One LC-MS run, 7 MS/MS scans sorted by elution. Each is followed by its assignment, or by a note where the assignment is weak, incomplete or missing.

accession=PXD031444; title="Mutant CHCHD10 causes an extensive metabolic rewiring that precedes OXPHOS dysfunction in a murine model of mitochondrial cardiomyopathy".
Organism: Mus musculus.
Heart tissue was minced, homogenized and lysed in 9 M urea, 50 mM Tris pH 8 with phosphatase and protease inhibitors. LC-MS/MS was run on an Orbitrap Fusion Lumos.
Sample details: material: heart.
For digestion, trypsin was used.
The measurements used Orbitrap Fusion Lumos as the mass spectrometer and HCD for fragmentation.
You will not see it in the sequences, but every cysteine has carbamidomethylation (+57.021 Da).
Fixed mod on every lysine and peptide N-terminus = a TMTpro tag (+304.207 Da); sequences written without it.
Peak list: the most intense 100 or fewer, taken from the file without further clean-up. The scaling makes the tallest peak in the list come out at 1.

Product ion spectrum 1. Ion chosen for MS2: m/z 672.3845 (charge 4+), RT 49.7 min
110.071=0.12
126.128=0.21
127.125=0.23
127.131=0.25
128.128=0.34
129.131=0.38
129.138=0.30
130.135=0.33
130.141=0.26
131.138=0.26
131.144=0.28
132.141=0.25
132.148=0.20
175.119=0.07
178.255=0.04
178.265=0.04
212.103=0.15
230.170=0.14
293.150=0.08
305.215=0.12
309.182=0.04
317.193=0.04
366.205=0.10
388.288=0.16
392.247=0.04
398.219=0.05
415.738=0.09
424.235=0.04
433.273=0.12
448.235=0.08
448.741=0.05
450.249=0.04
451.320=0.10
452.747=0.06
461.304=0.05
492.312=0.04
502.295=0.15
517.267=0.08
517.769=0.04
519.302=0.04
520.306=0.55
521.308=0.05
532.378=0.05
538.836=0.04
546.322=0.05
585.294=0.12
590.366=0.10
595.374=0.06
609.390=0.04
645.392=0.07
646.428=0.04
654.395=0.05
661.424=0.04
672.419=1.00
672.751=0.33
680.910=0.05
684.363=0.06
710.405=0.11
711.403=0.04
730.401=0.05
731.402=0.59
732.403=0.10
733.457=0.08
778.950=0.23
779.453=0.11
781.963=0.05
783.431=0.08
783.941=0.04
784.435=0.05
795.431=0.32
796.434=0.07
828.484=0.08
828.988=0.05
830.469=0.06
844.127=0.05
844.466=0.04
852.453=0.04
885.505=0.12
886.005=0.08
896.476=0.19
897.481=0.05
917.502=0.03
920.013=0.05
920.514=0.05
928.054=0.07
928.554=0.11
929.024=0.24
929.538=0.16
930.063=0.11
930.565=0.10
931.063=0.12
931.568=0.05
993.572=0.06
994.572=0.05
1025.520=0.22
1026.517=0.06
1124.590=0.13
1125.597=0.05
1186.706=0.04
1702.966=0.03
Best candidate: GASPNVSNVKVETPLHMAAR
Confidence: probable, 90%
Mods: only the fixed ones | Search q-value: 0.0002 | Organism: Mus musculus
Ions assigned: 175.119 -> y(1) +R, 317.193 -> y(3) +AA, 448.235 -> y(4) +M, 585.294 -> y(5) +H, 293.150 -> y(5)^2+, 795.431 -> y(7) +PL, 398.219 -> y(7)^2+, 896.476 -> y(8) +T, 1025.520 -> y(9) +E, 1124.590 -> y(10) +V, 778.950 -> y(11)^2+ +K, 828.484 -> y(12)^2+ +V, 885.505 -> y(13)^2+ +N, 929.024 -> y(14)^2+ +S, 433.273 -> b(2) +GA, 520.306 -> b(3) +S, 731.402 -> b(5) +PN, 830.469 -> b(6) +V, 917.502 -> b(7) +S, 781.963 -> b(10)^2+ +NVK, 920.013 -> y(14)-H2O^2+, 502.295 -> b(3)-H2O, 492.312 -> a(3), 212.103 -> int PN, 532.378 -> int VK, 661.424 -> int KVE, 733.457 -> int SNVK, 110.071 -> Imm-H, 305.215 -> intact tag, 126.128 -> reporter ion, 127.125 -> reporter ion, 127.131 -> reporter ion, 128.128 -> reporter ion, 129.131 -> reporter ion, 129.138 -> reporter ion, 130.135 -> reporter ion, 130.141 -> reporter ion, 131.138 -> reporter ion, 131.144 -> reporter ion, 132.141 -> reporter ion, 132.148 -> reporter ion, 521.308 -> b(3) isotope, 732.403 -> b(5) isotope, 779.453 -> y(11)^2+ isotope, 796.434 -> y(7) isotope, 828.988 -> y(12)^2+ isotope, 886.005 -> y(13)^2+ isotope, 897.481 -> y(8) isotope, 920.514 -> y(14)-H2O^2+ isotope, 1026.517 -> y(9) isotope, 1125.597 -> y(10) isotope

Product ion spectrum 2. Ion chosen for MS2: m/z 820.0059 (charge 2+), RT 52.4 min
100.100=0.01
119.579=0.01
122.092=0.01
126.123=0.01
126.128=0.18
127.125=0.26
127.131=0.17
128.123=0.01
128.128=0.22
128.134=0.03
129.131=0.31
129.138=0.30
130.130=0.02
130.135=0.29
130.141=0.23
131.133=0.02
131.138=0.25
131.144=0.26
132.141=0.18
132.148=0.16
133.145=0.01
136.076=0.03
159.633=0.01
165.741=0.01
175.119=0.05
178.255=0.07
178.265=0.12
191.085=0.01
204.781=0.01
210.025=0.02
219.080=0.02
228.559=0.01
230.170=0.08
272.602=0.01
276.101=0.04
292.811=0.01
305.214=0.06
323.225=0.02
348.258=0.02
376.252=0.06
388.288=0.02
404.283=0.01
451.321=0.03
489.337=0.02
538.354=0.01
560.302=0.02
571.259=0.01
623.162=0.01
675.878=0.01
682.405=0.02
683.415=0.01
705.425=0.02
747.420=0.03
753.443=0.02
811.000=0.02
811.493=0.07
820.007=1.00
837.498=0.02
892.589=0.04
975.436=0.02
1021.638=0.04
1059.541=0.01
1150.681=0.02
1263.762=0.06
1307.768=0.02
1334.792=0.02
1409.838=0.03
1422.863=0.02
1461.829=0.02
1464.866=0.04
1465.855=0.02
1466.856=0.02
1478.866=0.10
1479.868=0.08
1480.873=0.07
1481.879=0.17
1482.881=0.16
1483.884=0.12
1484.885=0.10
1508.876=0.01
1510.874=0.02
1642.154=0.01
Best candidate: ALEELATKR
Confidence: secure, 99%
Mods: only the fixed ones | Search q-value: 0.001 | Organism: Mus musculus
Ions assigned: 175.119 -> y(1) +R, 892.589 -> y(5), 1021.638 -> y(6) +E, 1150.681 -> y(7) +E, 1263.762 -> y(8) +L, 376.252 -> b(1) +A, 489.337 -> b(2) +L, 747.420 -> b(4) +EE, 348.258 -> a(1), 811.000 -> prec-H2O^2+, 811.493 -> prec-NH3^2+, 820.007 -> prec^2+, 305.214 -> intact tag, 126.123 -> reporter ion, 126.128 -> reporter ion, 127.125 -> reporter ion, 127.131 -> reporter ion, 128.123 -> reporter ion, 128.128 -> reporter ion, 128.134 -> reporter ion, 129.131 -> reporter ion, 129.138 -> reporter ion, 130.130 -> reporter ion, 130.135 -> reporter ion, 130.141 -> reporter ion, 131.133 -> reporter ion, 131.138 -> reporter ion, 131.144 -> reporter ion, 132.141 -> reporter ion, 132.148 -> reporter ion, 133.145 -> reporter ion

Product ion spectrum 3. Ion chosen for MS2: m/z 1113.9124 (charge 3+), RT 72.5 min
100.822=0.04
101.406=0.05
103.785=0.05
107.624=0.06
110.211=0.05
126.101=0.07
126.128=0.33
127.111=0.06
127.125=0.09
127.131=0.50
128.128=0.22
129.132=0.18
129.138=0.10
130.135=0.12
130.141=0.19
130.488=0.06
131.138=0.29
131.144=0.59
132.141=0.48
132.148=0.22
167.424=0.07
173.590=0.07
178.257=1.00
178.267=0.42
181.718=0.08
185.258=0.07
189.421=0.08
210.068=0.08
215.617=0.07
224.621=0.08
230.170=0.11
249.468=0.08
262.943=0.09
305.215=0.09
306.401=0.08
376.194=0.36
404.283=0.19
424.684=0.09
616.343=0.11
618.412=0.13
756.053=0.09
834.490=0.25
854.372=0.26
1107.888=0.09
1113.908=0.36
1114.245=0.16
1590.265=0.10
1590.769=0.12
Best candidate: VTLTDVSQTSASLMWEKPEHDGGSR
Confidence: uncertain, 60%
Ions assigned: 376.194 -> y(4), 854.372 -> y(8), 404.283 -> b(1) +V, 618.412 -> b(3) +TL, 834.490 -> b(5) +TD, 1113.908 -> prec^3+, 305.215 -> intact tag, 126.128 -> reporter ion, 127.125 -> reporter ion, 127.131 -> reporter ion, 128.128 -> reporter ion, 129.132 -> reporter ion, 129.138 -> reporter ion, 130.135 -> reporter ion, 130.141 -> reporter ion, 131.138 -> reporter ion, 131.144 -> reporter ion, 132.141 -> reporter ion, 132.148 -> reporter ion, 1114.245 -> prec^3+ isotope

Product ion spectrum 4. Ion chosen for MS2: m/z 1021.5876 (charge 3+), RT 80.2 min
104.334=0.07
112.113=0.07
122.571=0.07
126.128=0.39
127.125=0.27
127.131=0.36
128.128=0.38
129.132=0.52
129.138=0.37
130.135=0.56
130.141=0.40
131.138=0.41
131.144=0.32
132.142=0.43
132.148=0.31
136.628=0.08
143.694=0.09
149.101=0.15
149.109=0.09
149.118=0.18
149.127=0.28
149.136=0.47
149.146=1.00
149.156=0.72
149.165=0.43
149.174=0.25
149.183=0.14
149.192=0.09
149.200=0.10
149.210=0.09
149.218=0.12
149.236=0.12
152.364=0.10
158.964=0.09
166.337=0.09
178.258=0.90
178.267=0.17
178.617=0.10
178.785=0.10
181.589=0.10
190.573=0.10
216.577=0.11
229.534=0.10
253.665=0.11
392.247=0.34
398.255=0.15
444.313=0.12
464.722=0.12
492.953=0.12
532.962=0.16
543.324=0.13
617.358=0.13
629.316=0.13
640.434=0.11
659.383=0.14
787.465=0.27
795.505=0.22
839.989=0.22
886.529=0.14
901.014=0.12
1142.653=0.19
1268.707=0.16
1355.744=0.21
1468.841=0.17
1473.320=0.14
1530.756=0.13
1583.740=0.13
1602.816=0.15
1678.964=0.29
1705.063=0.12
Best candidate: SPQLGVQAGLEPILSSATVDSTKR
Confidence: probable, 90%
Mods: only the fixed ones | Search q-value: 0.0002 | Organism: Mus musculus
Ions assigned: 795.505 -> y(4), 398.255 -> y(4)^2+, 1268.707 -> y(9), 1355.744 -> y(10) +S, 1468.841 -> y(11) +L, 1678.964 -> y(13) +PI, 839.989 -> y(13)^2+, 392.247 -> b(1) +S, 617.358 -> b(3) +PQ, 787.465 -> b(5) +LG, 886.529 -> b(6) +V, 1142.653 -> b(9) +QAG, 126.128 -> reporter ion, 127.125 -> reporter ion, 127.131 -> reporter ion, 128.128 -> reporter ion, 129.132 -> reporter ion, 129.138 -> reporter ion, 130.135 -> reporter ion, 130.141 -> reporter ion, 131.138 -> reporter ion, 131.144 -> reporter ion, 132.142 -> reporter ion, 132.148 -> reporter ion

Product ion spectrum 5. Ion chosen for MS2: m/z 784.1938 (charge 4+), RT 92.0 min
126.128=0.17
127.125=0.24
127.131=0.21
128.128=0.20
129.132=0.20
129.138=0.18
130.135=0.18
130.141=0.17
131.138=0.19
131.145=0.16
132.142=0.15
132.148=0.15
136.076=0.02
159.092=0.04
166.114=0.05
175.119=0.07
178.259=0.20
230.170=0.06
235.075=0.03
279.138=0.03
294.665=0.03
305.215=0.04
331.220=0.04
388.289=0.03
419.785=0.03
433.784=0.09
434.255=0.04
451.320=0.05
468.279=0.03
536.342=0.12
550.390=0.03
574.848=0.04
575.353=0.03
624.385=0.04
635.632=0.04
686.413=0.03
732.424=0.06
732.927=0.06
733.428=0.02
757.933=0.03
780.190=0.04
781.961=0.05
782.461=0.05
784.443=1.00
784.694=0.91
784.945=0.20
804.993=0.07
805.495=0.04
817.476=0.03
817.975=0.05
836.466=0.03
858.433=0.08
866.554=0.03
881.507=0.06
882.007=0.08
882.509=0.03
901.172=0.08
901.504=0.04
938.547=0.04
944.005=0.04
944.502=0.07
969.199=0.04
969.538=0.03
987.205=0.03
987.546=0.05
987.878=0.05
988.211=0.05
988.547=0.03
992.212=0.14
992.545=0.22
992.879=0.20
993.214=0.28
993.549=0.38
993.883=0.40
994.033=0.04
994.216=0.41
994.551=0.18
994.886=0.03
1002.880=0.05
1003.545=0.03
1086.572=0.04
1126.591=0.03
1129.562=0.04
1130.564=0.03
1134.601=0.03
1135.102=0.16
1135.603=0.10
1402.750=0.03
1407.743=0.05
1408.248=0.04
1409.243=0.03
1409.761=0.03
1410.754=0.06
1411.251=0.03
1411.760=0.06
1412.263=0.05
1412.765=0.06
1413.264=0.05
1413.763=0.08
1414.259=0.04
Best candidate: EKPGQVSEVAQLISQTLEQERR
Confidence: secure, 99%
Mods: only the fixed ones | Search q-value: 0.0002 | Organism: Mus musculus
Ions assigned: 175.119 -> y(1) +R, 331.220 -> y(2) +R, 166.114 -> y(2)^2+, 294.665 -> y(4)^2+ +QE, 944.005 -> y(16)^2+, 1134.601 -> y(20)^2+, 434.255 -> b(1) +E, 866.554 -> b(2) +K, 433.784 -> b(2)^2+, 574.848 -> b(5)^2+ +PGQ, 624.385 -> b(6)^2+ +V, 732.424 -> b(8)^2+ +SE, 781.961 -> b(9)^2+ +V, 817.476 -> b(10)^2+ +A, 881.507 -> b(11)^2+ +Q, 1129.562 -> y(9)-NH3, 305.215 -> intact tag, 126.128 -> reporter ion, 127.125 -> reporter ion, 127.131 -> reporter ion, 128.128 -> reporter ion, 129.132 -> reporter ion, 129.138 -> reporter ion, 130.135 -> reporter ion, 130.141 -> reporter ion, 131.138 -> reporter ion, 131.145 -> reporter ion, 132.142 -> reporter ion, 132.148 -> reporter ion, 575.353 -> b(5)^2+ isotope, 732.927 -> b(8)^2+ isotope, 733.428 -> b(8)^2+ 2nd isotope, 782.461 -> b(9)^2+ isotope, 817.975 -> b(10)^2+ isotope, 882.007 -> b(11)^2+ isotope, 882.509 -> b(11)^2+ 2nd isotope, 944.502 -> y(16)^2+ isotope, 1130.564 -> y(9)-NH3 isotope

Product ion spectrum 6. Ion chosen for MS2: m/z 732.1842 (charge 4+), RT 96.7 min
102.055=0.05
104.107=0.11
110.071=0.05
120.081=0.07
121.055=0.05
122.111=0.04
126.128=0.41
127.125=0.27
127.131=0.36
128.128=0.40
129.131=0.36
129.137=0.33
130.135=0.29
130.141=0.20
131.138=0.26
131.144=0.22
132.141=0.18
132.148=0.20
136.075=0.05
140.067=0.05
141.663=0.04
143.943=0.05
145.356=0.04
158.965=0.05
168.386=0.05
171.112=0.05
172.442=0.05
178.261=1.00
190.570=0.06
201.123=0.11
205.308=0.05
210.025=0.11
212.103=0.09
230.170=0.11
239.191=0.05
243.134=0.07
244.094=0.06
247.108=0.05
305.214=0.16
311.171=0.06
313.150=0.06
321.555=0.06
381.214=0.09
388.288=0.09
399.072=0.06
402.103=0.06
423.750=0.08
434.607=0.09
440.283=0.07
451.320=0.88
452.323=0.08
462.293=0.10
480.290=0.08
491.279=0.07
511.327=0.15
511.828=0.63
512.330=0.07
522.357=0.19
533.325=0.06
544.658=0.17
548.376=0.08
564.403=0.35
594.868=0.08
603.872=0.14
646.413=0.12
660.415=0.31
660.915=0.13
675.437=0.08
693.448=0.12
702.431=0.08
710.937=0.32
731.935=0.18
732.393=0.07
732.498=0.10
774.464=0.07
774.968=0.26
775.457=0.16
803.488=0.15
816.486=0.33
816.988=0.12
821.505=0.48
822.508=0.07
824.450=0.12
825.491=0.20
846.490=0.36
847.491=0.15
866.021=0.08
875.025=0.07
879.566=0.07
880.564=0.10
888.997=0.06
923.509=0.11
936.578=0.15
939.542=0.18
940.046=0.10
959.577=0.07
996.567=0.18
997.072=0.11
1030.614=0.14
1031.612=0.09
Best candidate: ADKVPSLTQTVENIGAELK
Confidence: secure, 99%
Mods: only the fixed ones | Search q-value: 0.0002 | Organism: Mus musculus
Ions assigned: 451.320 -> y(1) +K, 564.403 -> y(2) +L, 693.448 -> y(3) +E, 821.505 -> y(5) +GA, 491.279 -> b(2) +AD, 462.293 -> b(3)^2+ +K, 511.828 -> b(4)^2+ +V, 603.872 -> b(6)^2+ +PS, 660.415 -> b(7)^2+ +L, 710.937 -> b(8)^2+ +T, 774.968 -> b(9)^2+ +Q, 825.491 -> b(10)^2+ +T, 875.025 -> b(11)^2+ +V, 939.542 -> b(12)^2+ +E, 996.567 -> b(13)^2+ +N, 675.437 -> y(3)-H2O, 803.488 -> y(5)-H2O, 1030.614 -> y(7)-H2O, 594.868 -> b(6)-H2O^2+, 816.486 -> b(10)-H2O^2+, 866.021 -> b(11)-H2O^2+, 171.112 -> int IG, 201.123 -> int SL, 243.134 -> int EL, 244.094 -> int EN, 102.055 -> Imm-E, 305.214 -> intact tag, 126.128 -> reporter ion, 127.125 -> reporter ion, 127.131 -> reporter ion, 128.128 -> reporter ion, 129.131 -> reporter ion, 129.137 -> reporter ion, 130.135 -> reporter ion, 130.141 -> reporter ion, 131.138 -> reporter ion, 131.144 -> reporter ion, 132.141 -> reporter ion, 132.148 -> reporter ion, 452.323 -> y(1) isotope, 512.330 -> b(4)^2+ isotope, 660.915 -> b(7)^2+ isotope, 816.988 -> b(10)-H2O^2+ isotope, 822.508 -> y(5) isotope, 940.046 -> b(12)^2+ isotope, 997.072 -> b(13)^2+ isotope, 1031.612 -> y(7)-H2O isotope

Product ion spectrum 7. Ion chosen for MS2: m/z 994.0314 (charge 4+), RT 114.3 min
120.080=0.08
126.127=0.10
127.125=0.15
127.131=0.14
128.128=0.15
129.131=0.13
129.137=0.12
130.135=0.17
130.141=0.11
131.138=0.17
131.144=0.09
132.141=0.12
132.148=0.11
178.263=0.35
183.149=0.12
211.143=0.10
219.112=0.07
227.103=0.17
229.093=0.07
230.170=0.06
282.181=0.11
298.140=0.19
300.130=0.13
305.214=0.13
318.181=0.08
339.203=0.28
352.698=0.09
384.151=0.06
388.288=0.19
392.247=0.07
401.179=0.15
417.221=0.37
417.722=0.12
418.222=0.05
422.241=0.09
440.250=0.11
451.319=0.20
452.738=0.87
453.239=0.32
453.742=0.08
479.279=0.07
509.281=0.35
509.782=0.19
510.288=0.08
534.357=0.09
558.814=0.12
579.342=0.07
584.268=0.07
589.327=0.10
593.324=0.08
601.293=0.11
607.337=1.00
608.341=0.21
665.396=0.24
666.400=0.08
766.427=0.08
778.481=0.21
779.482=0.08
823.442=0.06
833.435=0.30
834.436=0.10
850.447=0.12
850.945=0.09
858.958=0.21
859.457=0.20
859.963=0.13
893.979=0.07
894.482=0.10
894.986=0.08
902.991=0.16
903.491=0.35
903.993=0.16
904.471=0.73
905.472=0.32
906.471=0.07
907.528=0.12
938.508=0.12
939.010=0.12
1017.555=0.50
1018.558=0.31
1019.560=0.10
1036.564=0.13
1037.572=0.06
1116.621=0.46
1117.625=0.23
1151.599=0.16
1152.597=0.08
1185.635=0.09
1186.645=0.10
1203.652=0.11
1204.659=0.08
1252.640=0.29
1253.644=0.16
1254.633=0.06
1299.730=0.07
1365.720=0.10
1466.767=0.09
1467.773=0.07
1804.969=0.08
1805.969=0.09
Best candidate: SSQPEALVSLTNNAVAFAPLQTLTDEEIM(+15.99)MK
Confidence: probable, 85%
Mods: oxidation on M29 | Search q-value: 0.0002 | Organism: Mus musculus
Ions assigned: 451.319 -> y(1) +K, 392.247 -> b(1) +S, 479.279 -> b(2) +S, 607.337 -> b(3) +Q, 833.435 -> b(5) +PE, 904.471 -> b(6) +A, 1017.555 -> b(7) +L, 1116.621 -> b(8) +V, 1203.652 -> b(9) +S, 665.396 -> y(3)-CH4SO, 778.481 -> y(4)-CH4SO, 907.528 -> y(5)-CH4SO, 1036.564 -> y(6)-CH4SO, 1151.599 -> y(7)-CH4SO, 1252.640 -> y(8)-CH4SO, 1365.720 -> y(9)-CH4SO, 1466.767 -> y(10)-CH4SO, 1804.969 -> y(13)-CH4SO, 589.327 -> b(3)-H2O, 1185.635 -> b(9)-H2O, 579.342 -> a(3), 282.181 -> int APL, 298.140 -> int PEA, 300.130 -> int NNA, 318.181 -> int VAF, 339.203 -> int PLQ, 401.179 -> int TNNA, 440.250 -> int PLQT, 120.080 -> Imm-F, 305.214 -> intact tag, 126.127 -> reporter ion, 127.125 -> reporter ion, 127.131 -> reporter ion, 128.128 -> reporter ion, 129.131 -> reporter ion, 129.137 -> reporter ion, 130.135 -> reporter ion, 130.141 -> reporter ion, 131.138 -> reporter ion, 131.144 -> reporter ion, 132.141 -> reporter ion, 132.148 -> reporter ion, 608.341 -> b(3) isotope, 666.400 -> y(3)-CH4SO isotope, 779.482 -> y(4)-CH4SO isotope, 834.436 -> b(5) isotope, 905.472 -> b(6) isotope, 906.471 -> b(6) 2nd isotope, 1018.558 -> b(7) isotope, 1019.560 -> b(7) 2nd isotope, 1037.572 -> y(6)-CH4SO isotope, 1117.625 -> b(8) isotope, 1152.597 -> y(7)-CH4SO isotope, 1186.645 -> b(9)-H2O isotope, 1204.659 -> b(9) isotope, 1253.644 -> y(8)-CH4SO isotope, 1467.773 -> y(10)-CH4SO isotope, 1805.969 -> y(13)-CH4SO isotope